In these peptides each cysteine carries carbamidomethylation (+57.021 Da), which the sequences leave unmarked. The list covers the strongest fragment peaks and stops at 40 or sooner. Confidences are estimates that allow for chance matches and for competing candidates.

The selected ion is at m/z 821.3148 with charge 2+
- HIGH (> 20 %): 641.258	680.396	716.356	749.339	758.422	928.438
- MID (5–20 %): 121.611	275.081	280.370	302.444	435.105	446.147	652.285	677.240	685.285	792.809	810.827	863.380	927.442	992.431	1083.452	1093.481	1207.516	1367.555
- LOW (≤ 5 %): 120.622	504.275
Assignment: NCCNTENPPGCYR
Estimated confidence: 99%
PTMs: only the fixed ones
Calculated mass: 1640.6130 Da
Precursor mass error: +1.2 ppm
Explained intensity: 41%
Bonds covered: 7 of 12
Organism: Homo sapiens
Precursor neutral mass: 1640.615 Da
Peak assignments:
* 749.34 = y6
* 652.29 = y5
* 275.08 = b2
* 863.38 = y7
* 992.43 = y8
* 1207.52 = y10
* 1367.56 = y11
* 1093.48 = y9
* 435.11 = b3

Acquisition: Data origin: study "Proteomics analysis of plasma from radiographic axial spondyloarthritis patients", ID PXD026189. The biological material was derived from Homo sapiens. Recorded for this sample: material: depleted plasma; time: baseline; treatment: none (pre-treatment); clinical group: axial spondyloarthritis, responder. The digestion used trypsin. Acquisition was done on Q Exactive HF.